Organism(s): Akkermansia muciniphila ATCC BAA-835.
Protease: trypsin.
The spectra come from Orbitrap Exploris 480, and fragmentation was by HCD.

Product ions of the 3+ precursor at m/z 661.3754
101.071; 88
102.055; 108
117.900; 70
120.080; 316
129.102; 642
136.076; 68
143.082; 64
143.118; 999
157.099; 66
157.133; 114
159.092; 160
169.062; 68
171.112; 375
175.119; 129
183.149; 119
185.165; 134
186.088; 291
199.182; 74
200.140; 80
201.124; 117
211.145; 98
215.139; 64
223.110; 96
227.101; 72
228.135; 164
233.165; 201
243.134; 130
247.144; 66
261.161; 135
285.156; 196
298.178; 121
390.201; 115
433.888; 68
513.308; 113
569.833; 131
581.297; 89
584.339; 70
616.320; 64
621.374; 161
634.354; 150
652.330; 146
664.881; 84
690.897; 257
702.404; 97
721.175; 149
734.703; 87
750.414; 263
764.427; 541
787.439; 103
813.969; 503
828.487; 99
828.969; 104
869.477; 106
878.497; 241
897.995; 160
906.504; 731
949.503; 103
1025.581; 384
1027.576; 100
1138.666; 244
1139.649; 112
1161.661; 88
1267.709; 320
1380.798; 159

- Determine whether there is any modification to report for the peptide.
  Modifications to report: none.

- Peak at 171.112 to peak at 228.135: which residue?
  The distance between the peaks is 57.023, which fits the residue mass of glycine (G), 57.021.

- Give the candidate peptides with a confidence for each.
  * AVGQVFIELFKEGLIYR (confident, 99%)

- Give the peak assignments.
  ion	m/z
y1 +R	175.12
y5	621.37
y6 +E	750.41
y7 +K	878.50
y8 +F	1025.58
y9 +L	1138.67
y9++	569.83
y10 +E	1267.71
y10++	634.35
y11 +I	1380.80
y11++	690.90
y12++ +F	764.43
y13++ +V	813.97
y15++ +GQ	906.50
b2 +AV	171.11
b3 +G	228.14
y14-NH3++	869.48
y15-NH3++	898.00
a2	143.12
a3	200.14
int VG-CO	129.10
int VG	157.10
int GQ	186.09
int IE-CO	215.14
int FI-CO	233.17
int IE	243.13
int VF	247.14
int FI	261.16
int VGQ	285.16
int FIE	390.20
imm. Q	101.07
imm. E	102.06
imm. F	120.08
imm. Y	136.08

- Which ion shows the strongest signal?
  Assignment for m/z 143.118: a2, i.e. the first 2 residues (AV), charge 1+, minus CO.

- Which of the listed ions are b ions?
  b2 and b3.

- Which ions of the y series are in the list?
  y1, y5, y6, y7, y8, y9, y10, y11, y12, y13 and y15.

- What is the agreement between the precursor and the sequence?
  The theoretical value, m/z 661.3752, yields a relative error of +0.3 ppm.